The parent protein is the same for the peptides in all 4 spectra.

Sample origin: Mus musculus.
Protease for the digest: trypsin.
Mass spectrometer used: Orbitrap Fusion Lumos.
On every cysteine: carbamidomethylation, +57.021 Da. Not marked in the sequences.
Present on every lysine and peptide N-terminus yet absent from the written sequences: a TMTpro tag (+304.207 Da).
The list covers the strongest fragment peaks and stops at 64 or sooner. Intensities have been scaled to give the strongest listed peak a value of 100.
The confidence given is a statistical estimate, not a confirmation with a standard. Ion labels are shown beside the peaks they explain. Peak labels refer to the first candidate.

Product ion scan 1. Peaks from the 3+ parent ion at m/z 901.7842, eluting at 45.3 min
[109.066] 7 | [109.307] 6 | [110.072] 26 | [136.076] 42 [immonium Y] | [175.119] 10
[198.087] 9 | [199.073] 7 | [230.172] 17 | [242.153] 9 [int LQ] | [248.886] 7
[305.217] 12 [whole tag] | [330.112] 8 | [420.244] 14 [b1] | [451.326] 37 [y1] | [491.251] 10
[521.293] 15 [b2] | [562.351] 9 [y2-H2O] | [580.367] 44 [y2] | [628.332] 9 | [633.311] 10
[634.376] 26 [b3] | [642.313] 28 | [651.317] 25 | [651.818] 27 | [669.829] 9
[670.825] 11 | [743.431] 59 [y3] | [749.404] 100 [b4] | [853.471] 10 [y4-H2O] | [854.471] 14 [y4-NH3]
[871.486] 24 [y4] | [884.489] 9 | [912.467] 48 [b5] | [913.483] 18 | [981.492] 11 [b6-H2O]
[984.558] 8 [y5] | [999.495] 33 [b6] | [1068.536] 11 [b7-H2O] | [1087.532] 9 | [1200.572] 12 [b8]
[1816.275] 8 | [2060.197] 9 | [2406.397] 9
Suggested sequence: DTLDYSSNTMESALQYEK, 99%

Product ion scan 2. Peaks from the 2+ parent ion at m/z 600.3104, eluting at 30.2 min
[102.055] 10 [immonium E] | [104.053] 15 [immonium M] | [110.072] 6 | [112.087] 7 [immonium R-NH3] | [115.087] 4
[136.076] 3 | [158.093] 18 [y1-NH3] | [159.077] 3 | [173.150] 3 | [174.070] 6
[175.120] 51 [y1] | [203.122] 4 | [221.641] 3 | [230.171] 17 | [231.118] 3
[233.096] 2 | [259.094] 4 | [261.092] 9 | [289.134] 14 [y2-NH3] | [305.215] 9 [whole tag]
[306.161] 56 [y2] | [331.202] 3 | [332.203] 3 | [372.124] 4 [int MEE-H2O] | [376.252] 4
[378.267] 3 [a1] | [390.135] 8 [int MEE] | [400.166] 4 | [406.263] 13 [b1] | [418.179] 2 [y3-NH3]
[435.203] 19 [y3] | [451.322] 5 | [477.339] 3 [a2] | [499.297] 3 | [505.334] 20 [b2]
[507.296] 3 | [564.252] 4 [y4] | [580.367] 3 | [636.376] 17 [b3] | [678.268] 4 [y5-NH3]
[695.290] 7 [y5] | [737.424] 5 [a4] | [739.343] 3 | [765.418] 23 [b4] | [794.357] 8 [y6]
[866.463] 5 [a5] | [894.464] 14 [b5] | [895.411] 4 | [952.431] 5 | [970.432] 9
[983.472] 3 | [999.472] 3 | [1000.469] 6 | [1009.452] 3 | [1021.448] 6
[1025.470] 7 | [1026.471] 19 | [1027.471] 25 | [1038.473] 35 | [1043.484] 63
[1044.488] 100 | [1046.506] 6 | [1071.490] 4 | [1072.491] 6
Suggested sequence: TVMEEMR, 99%

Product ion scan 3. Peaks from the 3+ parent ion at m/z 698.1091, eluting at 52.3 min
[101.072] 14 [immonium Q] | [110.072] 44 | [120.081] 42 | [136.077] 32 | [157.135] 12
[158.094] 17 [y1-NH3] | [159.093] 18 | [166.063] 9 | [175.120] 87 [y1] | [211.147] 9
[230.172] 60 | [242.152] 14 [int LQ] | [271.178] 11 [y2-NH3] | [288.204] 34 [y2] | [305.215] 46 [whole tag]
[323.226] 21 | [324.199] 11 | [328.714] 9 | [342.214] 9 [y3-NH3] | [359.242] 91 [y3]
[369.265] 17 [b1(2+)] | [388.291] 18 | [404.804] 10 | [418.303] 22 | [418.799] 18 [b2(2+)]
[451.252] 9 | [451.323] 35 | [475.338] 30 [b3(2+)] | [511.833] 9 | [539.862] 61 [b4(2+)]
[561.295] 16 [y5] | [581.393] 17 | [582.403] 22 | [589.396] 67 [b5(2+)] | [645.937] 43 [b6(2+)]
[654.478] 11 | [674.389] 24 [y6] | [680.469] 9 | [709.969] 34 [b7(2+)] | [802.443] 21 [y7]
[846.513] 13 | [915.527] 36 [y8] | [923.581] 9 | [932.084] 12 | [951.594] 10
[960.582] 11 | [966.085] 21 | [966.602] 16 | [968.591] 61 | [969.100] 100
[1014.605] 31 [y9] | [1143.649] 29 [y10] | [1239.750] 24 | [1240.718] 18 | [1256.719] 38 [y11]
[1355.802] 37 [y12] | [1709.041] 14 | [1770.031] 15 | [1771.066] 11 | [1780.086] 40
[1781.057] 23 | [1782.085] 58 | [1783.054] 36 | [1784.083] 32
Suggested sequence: KVLEVLQLSDALR, 99%

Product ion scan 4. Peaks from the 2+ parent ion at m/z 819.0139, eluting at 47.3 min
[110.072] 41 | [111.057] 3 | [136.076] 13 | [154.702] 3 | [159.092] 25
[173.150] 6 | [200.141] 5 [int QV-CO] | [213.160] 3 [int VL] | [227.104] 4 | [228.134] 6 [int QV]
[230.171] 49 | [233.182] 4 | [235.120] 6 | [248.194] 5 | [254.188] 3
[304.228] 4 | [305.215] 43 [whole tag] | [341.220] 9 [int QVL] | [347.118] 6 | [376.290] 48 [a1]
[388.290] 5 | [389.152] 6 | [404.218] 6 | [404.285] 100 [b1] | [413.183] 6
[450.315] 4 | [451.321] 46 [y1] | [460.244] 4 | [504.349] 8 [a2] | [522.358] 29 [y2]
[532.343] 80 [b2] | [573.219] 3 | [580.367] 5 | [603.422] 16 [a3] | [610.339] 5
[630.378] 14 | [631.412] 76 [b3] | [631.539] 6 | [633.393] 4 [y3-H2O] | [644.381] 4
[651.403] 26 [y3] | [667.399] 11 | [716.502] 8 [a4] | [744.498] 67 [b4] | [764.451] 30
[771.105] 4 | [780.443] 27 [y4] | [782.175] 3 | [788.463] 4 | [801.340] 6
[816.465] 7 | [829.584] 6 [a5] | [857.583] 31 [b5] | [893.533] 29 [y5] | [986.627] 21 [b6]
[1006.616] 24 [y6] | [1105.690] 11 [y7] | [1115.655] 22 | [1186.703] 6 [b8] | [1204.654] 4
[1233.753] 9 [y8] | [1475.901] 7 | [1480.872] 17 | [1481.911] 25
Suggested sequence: VQVLLEEAK, 99%
Likely interfering peptide: VPEWCLDYWHPSEK, charge 3, m/z 818.76; its peaks: y2 580.367, b3 630.378, y3 667.399, y4 764.451, b4 816.465

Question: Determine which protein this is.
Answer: Cysteine--tRNA ligase, cytoplasmic (Cars1, Q9ER72).

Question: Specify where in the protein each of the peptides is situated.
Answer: VQVLLEEAK (266-274), DTLDYSSNTMESALQYEK (523-540), TVMEEMR (596-602), KVLEVLQLSDALR (689-701).

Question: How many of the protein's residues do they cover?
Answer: A total of 47 of 831 residues (6%).